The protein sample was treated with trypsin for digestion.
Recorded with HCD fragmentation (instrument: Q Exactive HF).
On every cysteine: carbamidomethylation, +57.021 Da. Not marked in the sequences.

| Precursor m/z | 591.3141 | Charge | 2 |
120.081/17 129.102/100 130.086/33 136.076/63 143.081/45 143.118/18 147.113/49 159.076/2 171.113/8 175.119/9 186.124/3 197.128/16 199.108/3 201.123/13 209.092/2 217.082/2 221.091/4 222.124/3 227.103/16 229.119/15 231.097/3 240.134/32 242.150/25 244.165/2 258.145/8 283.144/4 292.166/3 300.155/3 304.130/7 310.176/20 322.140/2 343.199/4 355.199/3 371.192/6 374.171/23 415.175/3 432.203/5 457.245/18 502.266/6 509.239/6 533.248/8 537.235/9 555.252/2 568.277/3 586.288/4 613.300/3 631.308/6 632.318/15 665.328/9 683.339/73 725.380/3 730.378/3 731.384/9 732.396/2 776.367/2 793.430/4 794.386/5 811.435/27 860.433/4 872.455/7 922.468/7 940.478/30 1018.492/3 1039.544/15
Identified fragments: 147.113 = y_1 +K, 310.176 = y_2 +Y, 457.245 = y_3 +F, 586.288 = y_4 +E, 683.339 = y_5 +P, 811.435 = y_6 +K, 940.478 = y_7 +E, 1039.544 = y_8 +V, 143.081 = b_2 +AA, 242.150 = b_3 +V, 371.192 = b_4 +E, 725.380 = b_7 +KPE, 872.455 = b_8 +F, 129.102 = y_1-H2O, 130.086 = y_1-NH3, 292.166 = y_2-H2O, 568.277 = y_4-H2O, 665.328 = y_5-H2O, 793.430 = y_6-H2O, 922.468 = y_7-H2O, 1018.492 = b_9-NH3, 343.199 = a_4, 143.118 = internal-AV-CO, 171.113 = internal-AV, 199.108 = internal-PE-CO, 201.123 = internal-VE-CO, 209.092 = internal-PE-H2O, 227.103 = internal-PE, 229.119 = internal-VE, 240.134 = internal-EK-H2O, 258.145 = internal-EK, 300.155 = internal-AVE, 355.199 = internal-EKP, 374.171 = internal-PEF, 502.266 = internal-KPEF, 537.235 = internal-PEFY, 120.081 = Imm-F, 136.076 = Imm-Y
Possible sequences: {"AAVEKPEFYK": "confident, 99%"}
PTMs: none | Elemental formula: C56H84N12O16 | Theoretical neutral mass: 1180.6128 Da | Bonds covered: 8 of 9 | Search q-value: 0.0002 | Precursor neutral mass: 1180.614 Da | Residues the ladder does not order: none